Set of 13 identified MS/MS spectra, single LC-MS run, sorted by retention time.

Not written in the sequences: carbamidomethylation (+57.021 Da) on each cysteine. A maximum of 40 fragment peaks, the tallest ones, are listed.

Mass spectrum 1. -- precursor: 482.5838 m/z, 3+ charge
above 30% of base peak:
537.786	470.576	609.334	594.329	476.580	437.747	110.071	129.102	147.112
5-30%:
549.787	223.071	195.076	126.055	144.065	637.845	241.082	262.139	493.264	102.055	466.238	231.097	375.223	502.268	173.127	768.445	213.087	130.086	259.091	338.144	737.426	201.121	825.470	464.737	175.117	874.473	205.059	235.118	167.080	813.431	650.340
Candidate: [Acetyl]-ESIAEHKPHIDK
Confidence: 99%
Other possibilities: none close
Theoretical neutral mass: 1444.7310 Da
Precursor mass error: -1.0 ppm
Cleavages seen: 10 of 11
Source protein: Microtubule-actin cross-linking factor 1, isoforms 6/7 (MACF1, O94854)
Residues whose order the peaks leave open: P8-H9
Explained peaks: y_9 2+ = 537.79; y_5 = 609.33; y_10 2+ = 594.33; precursor-H2O 3+ = 476.58; y_7 2+ = 437.75; immonium H = 110.07; y_1-H2O = 129.10; y_1 = 147.11; a_1 = 144.07; y_11 2+ = 637.85; b_2-H2O = 241.08; y_2 = 262.14; y_8-H2O 2+ = 493.26; immonium E = 102.06; internal AEHK = 466.24; a_2 = 231.10; y_3 = 375.22; y_8 2+ = 502.27; internal SI-CO = 173.13; y_1-NH3 = 130.09; b_2 = 259.09; internal AEH = 338.14; y_6 = 737.43; internal SI = 201.12; internal PH = 235.12

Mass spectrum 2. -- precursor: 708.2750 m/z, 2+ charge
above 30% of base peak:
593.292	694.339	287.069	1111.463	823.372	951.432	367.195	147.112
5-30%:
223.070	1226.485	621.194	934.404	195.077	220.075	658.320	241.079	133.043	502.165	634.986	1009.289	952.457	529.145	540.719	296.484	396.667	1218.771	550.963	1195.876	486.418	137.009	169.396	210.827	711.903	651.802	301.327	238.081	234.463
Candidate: [Acetyl]-M[Oxidation]DCQETPEGYK
Confidence: 99%
Other possibilities: none close
Theoretical neutral mass: 1414.5381 Da
Precursor mass error: -1.9 ppm
Cleavages seen: 8 of 10
Source protein: Filamin-B (FLNB, O75369)
Residues whose order the peaks leave open: P7-E8, G9-Y10
Explained peaks: y_5 = 593.29; y_6 = 694.34; b_2-H2O = 287.07; y_9 = 1111.46; y_7 = 823.37; y_8 = 951.43; y_3 = 367.20; y_1 = 147.11; y_10 = 1226.49; y_8-NH3 = 934.40; b_2-CH4SO = 241.08; immonium C(cam) = 133.04

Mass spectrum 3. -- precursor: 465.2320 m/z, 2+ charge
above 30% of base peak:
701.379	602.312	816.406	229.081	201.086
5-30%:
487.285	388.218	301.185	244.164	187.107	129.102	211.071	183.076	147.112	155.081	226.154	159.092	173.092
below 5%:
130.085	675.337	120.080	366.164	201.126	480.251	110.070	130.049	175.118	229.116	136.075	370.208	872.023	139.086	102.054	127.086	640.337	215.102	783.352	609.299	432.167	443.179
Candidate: [Acetyl]-ADVDVSGPK
Confidence: 99%
Other possibilities: none close
Theoretical neutral mass: 928.4502 Da
Precursor mass error: -0.8 ppm
Cleavages seen: 8 of 8
Source protein: Neuroblast differentiation-associated protein AHNAK (AHNAK, Q09666)
Residues whose order the peaks leave open: none
Explained peaks: y_7 = 701.38; y_6 = 602.31; y_8 = 816.41; b_2 = 229.08; a_2 = 201.09; y_5 = 487.29; y_4 = 388.22; y_3 = 301.19; y_2 = 244.16; internal VS = 187.11; y_1-H2O = 129.10; b_2-H2O = 211.07; y_1 = 147.11; internal GP = 155.08; y_2-H2O = 226.15; y_1-NH3 = 130.09; y_4-H2O = 370.21; internal GP-CO = 127.09; internal DV = 215.10; b_8 = 783.35; b_4 = 443.18

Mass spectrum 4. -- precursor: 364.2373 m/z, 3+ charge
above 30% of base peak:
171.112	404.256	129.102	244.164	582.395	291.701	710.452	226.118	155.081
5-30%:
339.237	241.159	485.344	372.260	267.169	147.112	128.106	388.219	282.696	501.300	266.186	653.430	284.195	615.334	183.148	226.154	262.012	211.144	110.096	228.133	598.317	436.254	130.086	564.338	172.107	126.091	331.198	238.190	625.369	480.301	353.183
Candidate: [Acetyl]-LKPGAPLKPK
Confidence: 99%
Other possibilities: none close
Theoretical neutral mass: 1089.6910 Da
Precursor mass error: -0.9 ppm
Cleavages seen: 8 of 9
Source protein: Filamin-B (FLNB, O75369)
Residues whose order the peaks leave open: L1-K2
Explained peaks: y_8 2+ = 404.26; y_1-H2O = 129.10; y_2 = 244.16; y_5 = 582.40; y_5 2+ = 291.70; y_7 = 710.45; internal PGA = 226.12; internal PG = 155.08; internal PLK = 339.24; y_4 = 485.34; y_3 = 372.26; b_2-NH3 = 267.17; y_1 = 147.11; a_1 = 128.11; b_2-H2O = 266.19; y_6 = 653.43; b_2 = 284.20; internal PL-CO = 183.15; y_2-H2O = 226.15; internal PL = 211.14; internal PGAPL = 436.25; y_1-NH3 = 130.09

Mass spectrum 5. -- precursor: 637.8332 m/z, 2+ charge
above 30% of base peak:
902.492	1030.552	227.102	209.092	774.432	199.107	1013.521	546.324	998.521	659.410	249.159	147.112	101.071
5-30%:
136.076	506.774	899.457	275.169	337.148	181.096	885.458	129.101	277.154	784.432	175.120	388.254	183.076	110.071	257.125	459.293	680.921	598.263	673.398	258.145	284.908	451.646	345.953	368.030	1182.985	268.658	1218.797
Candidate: [Acetyl]-TTQQDLSALQK
Confidence: 99%
Other possibilities: none close
Theoretical neutral mass: 1273.6514 Da
Precursor mass error: +0.4 ppm
Cleavages seen: 9 of 10
Source protein: Microtubule-actin cross-linking factor 1, isoforms 1/2/3/4/5 (MACF1, Q9UPN3)
Residues whose order the peaks leave open: T1-T2
Explained peaks: y_8 = 902.49; y_9 = 1030.55; b_2-H2O = 227.10; y_7 = 774.43; y_9-NH3 = 1013.52; y_5 = 546.32; y_6 = 659.41; y_1 = 147.11; immonium Q = 101.07; y_9-H2O 2+ = 506.77; y_2 = 275.17; y_8-NH3 = 885.46; y_1-H2O = 129.10; y_3 = 388.25; internal QQ = 257.13; y_4 = 459.29; y_2-NH3 = 258.15

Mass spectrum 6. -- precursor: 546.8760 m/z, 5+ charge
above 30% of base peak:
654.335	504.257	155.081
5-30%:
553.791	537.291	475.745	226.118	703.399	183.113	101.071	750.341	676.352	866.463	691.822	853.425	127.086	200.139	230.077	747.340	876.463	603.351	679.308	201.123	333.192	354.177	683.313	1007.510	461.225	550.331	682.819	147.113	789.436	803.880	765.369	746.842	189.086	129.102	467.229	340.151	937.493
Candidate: QVEVTVHKGDECQLVGPAQPSHWK selected as M+1
Confidence: 90%
Other possibilities: none close
Theoretical neutral mass: 2728.3391 Da
Cleavages seen: 8 of 23
Source protein: Plectin (PLEC, Q15149)
Residues whose order the peaks leave open: Q1-C12, Q13-L14, A18-Q19, P20-H22
Explained peaks: y_5 = 654.34; y_9 2+ = 504.26; internal GP = 155.08; y_10 2+ = 553.79; y_8 2+ = 475.75; internal QP = 226.12; internal VT-H2O = 183.11; a_1 = 101.07; b_12 2+ = 691.82; y_7 = 853.43; internal GP-CO = 127.09; a_2 = 200.14; b_13-NH3 2+ = 747.34; internal VT = 201.12; y_2 = 333.19; internal GPAQ = 354.18; b_12-NH3 2+ = 683.31; y_9 = 1007.51; b_12-H2O 2+ = 682.82; y_1 = 147.11; b_14-NH3 2+ = 803.88; y_6-NH3 = 765.37; b_13-H2O 2+ = 746.84; y_1-H2O = 129.10; y_8-NH3 2+ = 467.23; b_3-NH3 = 340.15

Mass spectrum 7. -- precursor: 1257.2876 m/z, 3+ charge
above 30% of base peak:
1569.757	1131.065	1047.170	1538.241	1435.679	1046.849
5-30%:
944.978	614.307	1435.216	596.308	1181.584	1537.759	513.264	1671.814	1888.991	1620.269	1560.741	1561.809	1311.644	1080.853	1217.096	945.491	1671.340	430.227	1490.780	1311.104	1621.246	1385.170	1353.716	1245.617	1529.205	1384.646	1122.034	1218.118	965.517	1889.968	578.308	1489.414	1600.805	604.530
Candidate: LSQTTTPTATM[Oxidation]STATPSSTPETAHTSTVLTTTATTTR
Confidence: 90%
Other possibilities: none close
Theoretical neutral mass: 3768.8211 Da
Precursor mass error: +5.3 ppm
Cleavages seen: 14 of 36
Source protein: Mucin-5B (MUC5B, Q9HC84)
Residues whose order the peaks leave open: L1-T4, P7-A9, M11-T13, P16-T19, P20-T22, T25-V28, L29-T31, T32-R37
Explained peaks: y_31 2+ = 1569.76; y_22 2+ = 1131.07; y_18 2+ = 944.98; b_6-H2O = 614.31; y_28 2+ = 1435.22; y_23 2+ = 1181.58; y_31-CH4SO 2+ = 1537.76; b_5-H2O = 513.26; y_18 = 1888.99; y_32 2+ = 1620.27; b_31 2+ = 1560.74; y_15 = 1561.81; y_24 2+ = 1217.10; b_4 = 430.23; y_14 = 1490.78; y_13 = 1353.72; y_27 2+ = 1384.65; y_22-H2O 2+ = 1122.03; y_9 = 965.52

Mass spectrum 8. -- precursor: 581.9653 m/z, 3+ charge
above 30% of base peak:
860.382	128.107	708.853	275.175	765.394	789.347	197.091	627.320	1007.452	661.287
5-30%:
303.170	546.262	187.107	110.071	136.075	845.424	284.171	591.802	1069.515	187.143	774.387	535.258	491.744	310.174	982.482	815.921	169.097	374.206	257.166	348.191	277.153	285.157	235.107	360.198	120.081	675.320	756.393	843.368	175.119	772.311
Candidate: [Acetyl]-ATLYALSHAVNNYHK
Confidence: 99%
Other possibilities: none close
Theoretical neutral mass: 1742.8740 Da
Precursor mass error: +0.0 ppm
Cleavages seen: 11 of 14
Source protein: Apolipoprotein B-100 (APOB, P04114)
Residues whose order the peaks leave open: N11-Y13, H14-K15
Explained peaks: y_12 2+ = 708.85; y_13 2+ = 765.39; b_2-H2O = 197.09; y_11 2+ = 627.32; a_2 = 187.11; immonium H = 110.07; immonium Y = 136.08; y_7 = 845.42; y_2 = 284.17; y_10 2+ = 591.80; y_9 = 1069.52; y_6 = 774.39; y_9 2+ = 535.26; y_8 2+ = 491.74; b_3-H2O = 310.17; y_8 = 982.48; y_14 2+ = 815.92; internal LYA = 348.19; internal LY = 277.15; internal AVN = 285.16; internal YA = 235.11; y_5 = 675.32; y_13-H2O 2+ = 756.39

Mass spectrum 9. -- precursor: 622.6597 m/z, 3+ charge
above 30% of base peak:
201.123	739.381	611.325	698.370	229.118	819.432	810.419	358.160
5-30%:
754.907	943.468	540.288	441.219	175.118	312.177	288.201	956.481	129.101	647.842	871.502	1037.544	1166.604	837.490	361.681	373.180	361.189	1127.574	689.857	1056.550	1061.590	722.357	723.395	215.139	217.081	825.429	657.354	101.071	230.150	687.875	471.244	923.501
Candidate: DLEITKENLAQAVEHR
Confidence: 99%
Other possibilities: none close
Theoretical neutral mass: 1864.9643 Da
Precursor mass error: -3.8 ppm
Cleavages seen: 13 of 15
Source protein: Golgin subfamily B member 1 (GOLGB1, Q14789)
Residues whose order the peaks leave open: D1-L2, K6-E7
Explained peaks: a_2 = 201.12; y_6 = 739.38; y_5 = 611.33; y_12 2+ = 698.37; b_2 = 229.12; y_14 2+ = 819.43; y_7 = 810.42; b_3 = 358.16; y_13 2+ = 754.91; b_8 = 943.47; y_4 = 540.29; y_3 = 441.22; y_1 = 175.12; y_2 = 312.18; y_11 2+ = 647.84; y_9 = 1037.54; y_6-NH3 2+ = 361.68; y_6-H2O 2+ = 361.19; y_12-NH3 2+ = 689.86; b_9 = 1056.55; y_6-NH3 = 722.36; internal IT = 215.14; immonium Q = 101.07; internal TK = 230.15; b_4 = 471.24; y_8 = 923.50

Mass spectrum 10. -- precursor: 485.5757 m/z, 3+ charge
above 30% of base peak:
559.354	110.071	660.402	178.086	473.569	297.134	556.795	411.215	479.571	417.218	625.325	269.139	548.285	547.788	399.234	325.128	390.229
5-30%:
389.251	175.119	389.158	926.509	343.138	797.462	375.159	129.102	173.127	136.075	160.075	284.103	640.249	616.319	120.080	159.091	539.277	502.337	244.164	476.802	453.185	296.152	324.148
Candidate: [Acetyl]-YHWEHTGLTLR
Confidence: 99%
Other possibilities: none close
Theoretical neutral mass: 1453.7102 Da
Precursor mass error: -3.4 ppm
Cleavages seen: 9 of 10
Source protein: Apolipoprotein B-100 (APOB, P04114)
Residues whose order the peaks leave open: T9-L10
Explained peaks: y_5 = 559.35; immonium H = 110.07; y_6 = 660.40; a_1 = 178.09; y_9 2+ = 556.80; precursor-H2O 3+ = 479.57; y_10 3+ = 417.22; y_10 2+ = 625.33; y_9-NH3 2+ = 548.29; y_9-H2O 2+ = 547.79; y_7 2+ = 399.23; b_2-H2O = 325.13; y_7-H2O 2+ = 390.23; y_3 = 389.25; y_1 = 175.12; b_5-H2O 2+ = 389.16; y_8 = 926.51; b_2 = 343.14; y_7 = 797.46; immonium Y = 136.08; b_4-H2O = 640.25; y_10-H2O 2+ = 616.32; immonium W = 159.09; y_4 = 502.34; internal HWE = 453.19

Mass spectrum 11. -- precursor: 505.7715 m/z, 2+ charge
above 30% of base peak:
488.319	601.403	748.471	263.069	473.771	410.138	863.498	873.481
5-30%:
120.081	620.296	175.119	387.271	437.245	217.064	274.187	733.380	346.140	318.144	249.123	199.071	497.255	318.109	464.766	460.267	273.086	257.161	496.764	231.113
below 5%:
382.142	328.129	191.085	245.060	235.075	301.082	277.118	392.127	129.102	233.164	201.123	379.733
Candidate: M[Oxidation]DFLTIVR
Confidence: 99%
Other possibilities: none close
Theoretical neutral mass: 1009.5267 Da
Precursor mass error: +1.8 ppm
Cleavages seen: 7 of 7
Source protein: Serine-protein kinase ATM (ATM, Q13315)
Residues whose order the peaks leave open: none
Explained peaks: y_4 = 488.32; y_5 = 601.40; y_6 = 748.47; b_2 = 263.07; precursor-CH4SO 2+ = 473.77; b_3 = 410.14; y_7 = 863.50; immonium F = 120.08; y_1 = 175.12; y_3 = 387.27; y_2 = 274.19; b_3-CH4SO = 346.14; b_2-CH4SO = 199.07; precursor-NH3 2+ = 497.26; y_2-NH3 = 257.16; precursor-H2O 2+ = 496.76; a_3 = 382.14; b_2-H2O = 245.06; a_2 = 235.08; b_3-H2O = 392.13

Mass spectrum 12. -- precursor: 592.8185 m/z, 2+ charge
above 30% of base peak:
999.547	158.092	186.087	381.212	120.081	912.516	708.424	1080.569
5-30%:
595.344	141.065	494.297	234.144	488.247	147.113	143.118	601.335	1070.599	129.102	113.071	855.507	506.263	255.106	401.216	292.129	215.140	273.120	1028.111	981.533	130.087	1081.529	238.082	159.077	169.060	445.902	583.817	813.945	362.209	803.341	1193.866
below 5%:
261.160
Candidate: NASGFLTIFSK
Confidence: 99%
Other possibilities: none close
Theoretical neutral mass: 1183.6237 Da
Precursor mass error: -1.1 ppm
Cleavages seen: 8 of 10
Source protein: Cytoplasmic dynein 2 heavy chain 1 (DYNC2H1, Q8NCM8)
Residues whose order the peaks leave open: N1-A2, G4-F5
Explained peaks: y_9 = 999.55; a_2 = 158.09; b_2 = 186.09; y_3 = 381.21; immonium F = 120.08; y_8 = 912.52; y_6 = 708.42; y_5 = 595.34; internal AS-H2O = 141.07; y_4 = 494.30; y_2 = 234.14; y_1 = 147.11; y_1-H2O = 129.10; b_3-H2O = 255.11; internal SGF = 292.13; internal LT = 215.14; b_3 = 273.12; y_9-H2O = 981.53; y_1-NH3 = 130.09; internal AS = 159.08; b_2-NH3 = 169.06; precursor-H2O 2+ = 583.82; internal FLT = 362.21; internal FL = 261.16

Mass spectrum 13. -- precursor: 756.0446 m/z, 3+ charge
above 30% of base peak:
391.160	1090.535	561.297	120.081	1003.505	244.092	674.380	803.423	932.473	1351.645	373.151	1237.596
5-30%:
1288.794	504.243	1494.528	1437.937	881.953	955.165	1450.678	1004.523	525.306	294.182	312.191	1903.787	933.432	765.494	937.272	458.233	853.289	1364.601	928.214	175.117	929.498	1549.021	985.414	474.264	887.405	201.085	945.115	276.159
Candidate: ENFIPTIVN[Deamidated]FSAEEISDAIR
Confidence: 95%
Other possibilities: none close
Theoretical neutral mass: 2265.1165 Da
Precursor mass error: -2.0 ppm
Cleavages seen: 12 of 19
Source protein: Cytoplasmic dynein 1 heavy chain 1 (DYNC1H1, Q14204)
Residues whose order the peaks leave open: E1-N2, P5-N9, D17-I19
Explained peaks: b_3 = 391.16; y_10 = 1090.54; y_5 = 561.30; immonium F = 120.08; y_9 = 1003.51; b_2 = 244.09; y_6 = 674.38; y_7 = 803.42; y_8 = 932.47; b_3-H2O = 373.15; y_11 = 1237.60; b_4 = 504.24; y_16 2+ = 881.95; internal IPT-H2O = 294.18; internal IPT = 312.19; y_1 = 175.12; y_4 = 474.26; internal AE = 201.09

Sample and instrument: The biological source of the sample is Homo sapiens. Cleaved with trypsin. Acquired with HCD fragmentation.